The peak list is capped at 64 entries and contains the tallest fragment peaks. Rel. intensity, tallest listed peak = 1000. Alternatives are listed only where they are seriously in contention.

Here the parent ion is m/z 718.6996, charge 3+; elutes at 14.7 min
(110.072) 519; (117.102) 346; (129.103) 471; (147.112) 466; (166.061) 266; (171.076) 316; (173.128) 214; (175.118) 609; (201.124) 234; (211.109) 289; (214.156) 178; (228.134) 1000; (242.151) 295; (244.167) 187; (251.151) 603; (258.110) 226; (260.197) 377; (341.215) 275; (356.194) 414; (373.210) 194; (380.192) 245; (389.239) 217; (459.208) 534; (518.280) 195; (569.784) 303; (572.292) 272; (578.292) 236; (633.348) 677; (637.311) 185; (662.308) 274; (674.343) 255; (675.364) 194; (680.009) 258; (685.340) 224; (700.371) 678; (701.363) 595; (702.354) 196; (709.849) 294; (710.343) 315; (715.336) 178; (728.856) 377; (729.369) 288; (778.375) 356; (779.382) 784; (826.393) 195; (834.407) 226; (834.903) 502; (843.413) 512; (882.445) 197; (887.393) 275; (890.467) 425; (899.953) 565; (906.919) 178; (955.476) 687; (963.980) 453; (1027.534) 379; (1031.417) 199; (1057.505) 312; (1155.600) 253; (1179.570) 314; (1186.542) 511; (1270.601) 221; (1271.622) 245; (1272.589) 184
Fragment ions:
147.112  y1 +K
890.467  y8
1027.534  y9 +H
1155.600  y10 +Q
578.292  y10++
1270.601  y11 +D
685.340  y12++ +V
728.856  y13++ +S
779.382  y14++ +T
843.413  y15++ +Q
899.953  y16++ +L
963.980  y17++ +Q
228.134  b2 +VQ
356.194  b3 +Q
129.103  y1-H2O
569.784  y10-NH3++
834.407  y15-H2O++
834.903  y15-NH3++
955.476  y17-NH3++
211.109  b2-NH3
709.849  b13-H2O++
173.128  int. SL-CO
201.124  int. SL
214.156  int. QL-CO
242.151  int. QL
110.072  immonium H
Assignment: VQQLQTSVDQHGDSLRNTK
ID confidence: almost certain
Other possibilities: none
PTMs: none; Monoisotopic mass: 2153.0825 Da; Share of listed intensity explained: 47%; Protein: KRT4 protein (KRT4, A4IFP2); Protein's organism: Bos taurus; Residues the ladder does not order: V1-Q2, G12-T18

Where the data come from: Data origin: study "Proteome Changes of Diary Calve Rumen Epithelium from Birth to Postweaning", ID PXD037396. This sample is of Bos taurus origin. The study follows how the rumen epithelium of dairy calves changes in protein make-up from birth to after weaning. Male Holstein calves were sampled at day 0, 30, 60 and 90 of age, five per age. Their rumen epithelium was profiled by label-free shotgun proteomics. Sample conditions: strain: Holstein; material: rumen epithelium. The protease here was trypsin. The instrument was Q Exactive HF, and the fragmentation method was HCD.